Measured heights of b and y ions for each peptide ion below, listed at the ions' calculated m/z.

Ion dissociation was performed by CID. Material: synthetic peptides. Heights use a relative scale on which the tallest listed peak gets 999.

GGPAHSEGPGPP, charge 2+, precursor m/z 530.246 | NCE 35
<pre>
[212.103:13] <b_3>
[213.123:299] <y_2>
[254.119:1] <b_6^2>
[270.145:33] <y_3>
[283.140:8] <b_4>
[347.151:1] <b_8^2>
[367.198:201] <y_4>
[389.180:2] <y_8^2>
[395.678:9] <b_9^2>
[420.199:117] <b_5>
[424.188:238] <b_10^2>
[424.219:238] <y_5>
[472.715:999] <b_11^2>
[473.225:999] <y_10^2>
[501.736:14] <y_11^2>
[507.231:52] <b_6>
[553.262:20] <y_6>
[636.274:226] <b_7>
[640.294:103] <y_7>
[693.295:309] <b_8>
[777.353:40] <y_8>
[790.348:61] <b_9>
[847.369:583] <b_10>
[848.390:175] <y_9>
[944.422:11] <b_11>
[945.442:66] <y_10>
</pre>

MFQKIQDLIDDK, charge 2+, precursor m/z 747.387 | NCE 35
<pre>
[262.140:382] <y_2>
[279.116:85] <b_2>
[377.167:311] <y_3>
[407.175:204] <b_3>
[446.223:2] <b_7^2>
[480.256:12] <y_8^2>
[490.251:180] <y_4>
[535.270:221] <b_4>
[544.303:53] <y_9^2>
[559.307:17] <b_9^2>
[603.335:843] <y_5>
[608.333:178] <y_10^2>
[616.821:75] <b_10^2>
[648.354:424] <b_5>
[674.334:25] <b_11^2>
[681.867:452] <y_11^2>
[718.362:381] <y_6>
[776.412:175] <b_6>
[846.420:512] <y_7>
[891.439:746] <b_7>
[959.504:999] <y_8>
[1004.523:203] <b_8>
[1087.599:632] <y_9>
[1117.607:375] <b_9>
[1215.658:168] <y_10>
[1232.634:598] <b_10>
[1347.661:176] <b_11>
[1362.726:25] <y_11>
</pre>

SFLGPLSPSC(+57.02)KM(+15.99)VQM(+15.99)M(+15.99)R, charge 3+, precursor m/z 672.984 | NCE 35
<pre>
[235.099:79] <y_3^2>
[235.108:79] <b_2>
[299.128:3] <y_4^2>
[322.154:1] <y_2>
[348.192:47] <b_3>
[405.213:49] <b_4>
[422.180:4] <y_6^2>
[469.190:11] <y_3>
[486.227:7] <y_7^2>
[502.266:18] <b_5>
[566.242:14] <y_8^2>
[597.248:53] <y_4>
[609.759:34] <y_9^2>
[615.350:28] <b_6>
[658.285:206] <y_10^2>
[696.317:10] <y_5>
[701.801:155] <y_11^2>
[702.382:155] <b_7>
[710.852:14] <b_13^2>
[758.343:24] <y_12^2>
[774.881:28] <b_14^2>
[806.869:430] <y_13^2>
[835.380:999] <y_14^2>
[843.352:8] <y_6>
[886.467:10] <b_9>
[891.922:566] <y_15^2>
[921.917:8] <b_16^2>
[965.456:3] <y_16^2>
[971.447:5] <y_7>
[1046.498:5] <b_10>
[1131.478:1] <y_8>
[1174.593:4] <b_11>
[1218.510:1] <y_9>
</pre>

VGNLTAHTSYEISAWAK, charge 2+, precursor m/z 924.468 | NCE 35
<pre>
[271.140:14] <b_3>
[384.224:24] <b_4>
[404.229:142] <y_3>
[441.227:18] <b_9^2>
[475.266:87] <y_4>
[484.248:15] <y_8^2>
[485.272:40] <b_5>
[527.764:39] <y_9^2>
[556.309:53] <b_6>
[562.298:215] <y_5>
[578.288:46] <y_10^2>
[587.280:21] <b_11^2>
[646.817:71] <y_11^2>
[675.382:220] <y_6>
[682.336:8] <y_12^2>
[687.338:20] <b_13^2>
[693.368:301] <b_7>
[722.857:53] <b_14^2>
[732.859:146] <y_13^2>
[789.402:129] <y_14^2>
[794.416:208] <b_8>
[804.425:61] <y_7>
[815.897:64] <b_15^2>
[846.423:122] <y_15^2>
[851.415:150] <b_16^2>
[874.934:146] <y_16^2>
[881.448:126] <b_9>
[967.488:161] <y_8>
[1044.511:80] <b_10>
[1054.520:455] <y_9>
[1155.568:789] <y_10>
[1173.553:251] <b_11>
[1286.638:342] <b_12>
[1292.627:999] <y_11>
[1363.664:522] <y_12>
[1373.670:108] <b_13>
[1444.707:224] <b_14>
[1464.712:375] <y_13>
[1577.796:7] <y_14>
[1630.786:278] <b_15>
[1691.839:2] <y_15>
[1701.823:201] <b_16>
</pre>

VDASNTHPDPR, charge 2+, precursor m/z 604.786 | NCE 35
<pre>
[175.119:22] <y_1>
[215.103:2] <b_2>
[272.172:729] <y_2>
[286.140:1] <b_3>
[363.164:1] <b_7^2>
[373.172:1] <b_4>
[387.199:3] <y_3>
[418.704:1] <y_7^2>
[462.220:3] <y_8^2>
[469.204:1] <b_9^2>
[484.251:50] <y_4>
[487.215:1] <b_5>
[497.739:90] <y_9^2>
[517.731:2] <b_10^2>
[555.252:8] <y_10^2>
[588.262:4] <b_6>
[621.310:11] <y_5>
[722.358:7] <y_6>
[725.321:68] <b_7>
[822.374:3] <b_8>
[836.401:4] <y_7>
[923.433:2] <y_8>
[937.401:999] <b_9>
[994.470:1] <y_9>
[1034.454:1] <b_10>
[1109.497:1] <y_10>
</pre>

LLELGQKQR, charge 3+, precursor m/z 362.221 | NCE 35
<pre>
[152.092:1] <y_2^2>
[175.119:7] <y_1>
[216.140:3] <y_3^2>
[227.175:219] <b_2>
[280.169:4] <y_4^2>
[303.178:13] <y_2>
[308.680:51] <y_5^2>
[356.218:1] <b_3>
[365.222:18] <y_6^2>
[391.742:2] <b_7^2>
[469.302:6] <b_4>
[486.285:999] <y_8^2>
[526.324:1] <b_5>
[559.331:3] <y_4>
[616.353:10] <y_5>
[654.382:1] <b_6>
[729.437:2] <y_6>
[782.477:1] <b_7>
[858.479:1] <y_7>
</pre>